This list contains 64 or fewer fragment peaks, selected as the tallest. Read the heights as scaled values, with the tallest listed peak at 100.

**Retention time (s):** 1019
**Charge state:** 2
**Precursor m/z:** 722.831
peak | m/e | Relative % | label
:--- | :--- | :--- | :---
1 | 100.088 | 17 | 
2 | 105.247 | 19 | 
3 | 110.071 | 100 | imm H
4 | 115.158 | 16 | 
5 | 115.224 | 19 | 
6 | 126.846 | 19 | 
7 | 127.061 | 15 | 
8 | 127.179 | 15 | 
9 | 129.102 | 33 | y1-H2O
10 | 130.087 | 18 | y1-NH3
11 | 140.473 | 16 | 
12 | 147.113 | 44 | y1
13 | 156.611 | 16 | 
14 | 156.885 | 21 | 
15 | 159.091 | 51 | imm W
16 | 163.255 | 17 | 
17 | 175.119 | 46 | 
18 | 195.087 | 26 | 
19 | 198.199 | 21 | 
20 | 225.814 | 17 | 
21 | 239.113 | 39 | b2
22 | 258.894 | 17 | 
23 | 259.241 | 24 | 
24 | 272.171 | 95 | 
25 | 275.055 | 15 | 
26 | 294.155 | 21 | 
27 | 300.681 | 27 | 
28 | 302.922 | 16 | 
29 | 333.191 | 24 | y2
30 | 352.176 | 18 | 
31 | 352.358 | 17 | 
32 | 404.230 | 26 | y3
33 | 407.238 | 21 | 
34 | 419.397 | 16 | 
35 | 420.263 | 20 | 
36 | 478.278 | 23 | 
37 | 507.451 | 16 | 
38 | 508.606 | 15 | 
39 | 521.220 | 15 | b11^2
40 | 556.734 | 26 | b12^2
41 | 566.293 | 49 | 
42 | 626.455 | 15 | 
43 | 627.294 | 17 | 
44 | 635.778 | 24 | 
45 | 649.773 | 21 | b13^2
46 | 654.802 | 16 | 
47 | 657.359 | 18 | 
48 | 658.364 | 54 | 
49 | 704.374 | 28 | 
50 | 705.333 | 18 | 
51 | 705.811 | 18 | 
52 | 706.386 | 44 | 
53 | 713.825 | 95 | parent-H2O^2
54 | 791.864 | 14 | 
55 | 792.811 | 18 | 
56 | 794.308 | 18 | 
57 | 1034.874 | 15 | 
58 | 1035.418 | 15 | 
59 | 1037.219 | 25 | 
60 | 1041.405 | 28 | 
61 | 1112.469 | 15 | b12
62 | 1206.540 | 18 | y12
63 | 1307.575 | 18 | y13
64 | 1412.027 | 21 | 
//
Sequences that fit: {"HTGGGRESGSDAWK": "90%"}
Protein: Alpha-aminoadipic semialdehyde dehydrogenase (ALDH7A1, P49419); Position in protein: 501-514; Protein's organism: Homo sapiens; Precursor neutral mass: 1443.647 Da; Residues whose order the peaks leave open: G3-D11

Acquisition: The sample originates from Homo sapiens. The sample: strain: HEK293; material: cell lysate; extract: GFP-Trap affinity pull-down. Protein digestion was performed with trypsin. Acquired on Q Exactive HF-X with HCD.